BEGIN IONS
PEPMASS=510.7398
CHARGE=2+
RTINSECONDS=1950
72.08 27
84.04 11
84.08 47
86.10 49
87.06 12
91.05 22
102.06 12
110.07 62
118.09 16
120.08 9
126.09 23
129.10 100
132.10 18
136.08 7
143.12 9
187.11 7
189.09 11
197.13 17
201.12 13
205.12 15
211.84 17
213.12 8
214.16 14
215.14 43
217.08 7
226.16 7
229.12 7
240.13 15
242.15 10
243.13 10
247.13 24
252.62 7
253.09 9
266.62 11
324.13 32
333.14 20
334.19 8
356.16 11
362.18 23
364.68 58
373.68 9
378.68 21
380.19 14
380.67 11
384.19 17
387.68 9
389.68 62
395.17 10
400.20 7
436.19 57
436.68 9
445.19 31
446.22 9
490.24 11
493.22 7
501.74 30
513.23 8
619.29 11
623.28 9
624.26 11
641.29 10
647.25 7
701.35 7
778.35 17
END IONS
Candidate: ELHQEHDL (0.99)
Mods: none; Formula: C43H65N13O16; Mass error: -2.1 ppm; Explained intensity: 51%; Bond coverage: 7 of 7; Neutral mass: 1019.465 Da; Stretches of unproven order: none
Peak assignments: y1 (132.10); y2 (247.13); y3 (384.19); y4 (513.23); y5 (641.29); y6 (778.35); y6++ (389.68); y7++ (446.22); b2 (243.13); b3 (380.19); b6++ (387.68); b7++ (445.19); y2-H2O (229.12); y5-H2O (623.28); y5-NH3 (624.26); y6-H2O++ (380.67); b3-H2O (362.18); b4-H2O (490.24); b5-H2O (619.29); b6-H2O++ (378.68); b7-H2O++ (436.19); b7-NH3++ (436.68); a1 (102.06); a2 (215.14); precursor-H2O++ (501.74); int(HD) (253.09); int(HQE) (395.17); imm(E-H2O) (84.04); imm(L/I) (86.10); imm(H) (110.07)

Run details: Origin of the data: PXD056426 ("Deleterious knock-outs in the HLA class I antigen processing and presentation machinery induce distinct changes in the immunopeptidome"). The sample analysed here came from Homo sapiens. Sample conditions: strain: HAP1; material: cultured cells; extract: HLA class I immunopeptides (W6/32 immunoprecipitation). Protease: none. Spectra were acquired by HCD fragmentation; the instrument was Q Exactive HF.